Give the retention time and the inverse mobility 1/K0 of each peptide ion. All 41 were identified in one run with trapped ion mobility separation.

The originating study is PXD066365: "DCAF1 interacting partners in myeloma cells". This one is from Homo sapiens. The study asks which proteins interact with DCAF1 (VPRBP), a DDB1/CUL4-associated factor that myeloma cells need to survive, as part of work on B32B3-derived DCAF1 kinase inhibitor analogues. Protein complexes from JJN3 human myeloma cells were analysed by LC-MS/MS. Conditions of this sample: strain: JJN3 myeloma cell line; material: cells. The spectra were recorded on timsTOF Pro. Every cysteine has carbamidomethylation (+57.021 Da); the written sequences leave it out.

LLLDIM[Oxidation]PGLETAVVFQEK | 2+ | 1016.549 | 106.4 min | 1.204
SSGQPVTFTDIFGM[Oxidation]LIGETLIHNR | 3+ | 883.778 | 115.3 min | 1.075
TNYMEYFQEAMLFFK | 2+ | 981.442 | 117.3 min | 1.157
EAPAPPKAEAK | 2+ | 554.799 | 12.3 min | 0.896
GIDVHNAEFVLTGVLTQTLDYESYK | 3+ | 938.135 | 112.8 min | 1.138
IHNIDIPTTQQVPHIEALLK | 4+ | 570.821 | 89.6 min | 0.873
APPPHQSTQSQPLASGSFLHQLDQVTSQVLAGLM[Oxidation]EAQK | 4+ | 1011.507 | 112.6 min | 1.189
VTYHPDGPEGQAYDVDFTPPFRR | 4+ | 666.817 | 80.2 min | 0.847
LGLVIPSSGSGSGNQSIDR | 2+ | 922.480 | 72.6 min | 1.099
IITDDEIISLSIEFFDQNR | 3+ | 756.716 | 117.4 min | 1.005
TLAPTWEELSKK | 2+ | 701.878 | 63.2 min | 1.003
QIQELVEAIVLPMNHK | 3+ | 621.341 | 99.8 min | 0.898
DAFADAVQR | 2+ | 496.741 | 50.1 min | 0.825
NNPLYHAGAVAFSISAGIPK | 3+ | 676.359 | 93.0 min | 0.973
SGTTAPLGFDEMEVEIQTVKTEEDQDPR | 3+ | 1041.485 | 98.2 min | 1.064
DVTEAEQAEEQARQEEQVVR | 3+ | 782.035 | 70.2 min | 0.888
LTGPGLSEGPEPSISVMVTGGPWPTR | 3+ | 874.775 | 101.9 min | 1.109
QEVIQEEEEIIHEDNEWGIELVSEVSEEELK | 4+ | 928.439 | 115.4 min | 1.098
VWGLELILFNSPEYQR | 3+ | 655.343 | 112.4 min | 0.922
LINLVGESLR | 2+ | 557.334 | 78.2 min | 0.879
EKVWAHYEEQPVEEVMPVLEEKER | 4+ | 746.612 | 84.6 min | 0.974
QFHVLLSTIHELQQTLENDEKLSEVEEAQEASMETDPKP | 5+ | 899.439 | 109.8 min | 1.079
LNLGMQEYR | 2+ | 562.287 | 60.9 min | 0.864
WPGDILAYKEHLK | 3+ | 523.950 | 73.0 min | 0.835
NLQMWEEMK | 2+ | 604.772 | 73.7 min | 0.911
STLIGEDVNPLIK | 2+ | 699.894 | 84.8 min | 0.977
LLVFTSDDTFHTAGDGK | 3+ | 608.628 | 77.4 min | 0.852
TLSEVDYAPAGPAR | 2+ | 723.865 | 58.0 min | 0.966
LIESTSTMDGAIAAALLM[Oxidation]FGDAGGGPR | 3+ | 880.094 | 113.3 min | 1.134
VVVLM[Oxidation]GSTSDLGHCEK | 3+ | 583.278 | 51.0 min | 0.848
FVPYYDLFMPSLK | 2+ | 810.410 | 108.4 min | 1.070
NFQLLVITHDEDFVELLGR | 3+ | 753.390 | 109.9 min | 0.995
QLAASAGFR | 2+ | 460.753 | 42.5 min | 0.801
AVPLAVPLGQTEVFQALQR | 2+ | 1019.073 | 104.2 min | 1.205
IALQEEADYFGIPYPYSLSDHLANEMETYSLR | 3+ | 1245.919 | 111.1 min | 1.208
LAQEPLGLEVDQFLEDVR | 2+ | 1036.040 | 111.0 min | 1.173
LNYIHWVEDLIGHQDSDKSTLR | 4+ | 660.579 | 100.7 min | 0.889
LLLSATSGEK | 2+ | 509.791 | 47.2 min | 0.833
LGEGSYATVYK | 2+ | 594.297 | 52.7 min | 0.893
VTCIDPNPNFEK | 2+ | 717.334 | 56.7 min | 0.951
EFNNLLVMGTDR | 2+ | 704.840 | 84.6 min | 0.964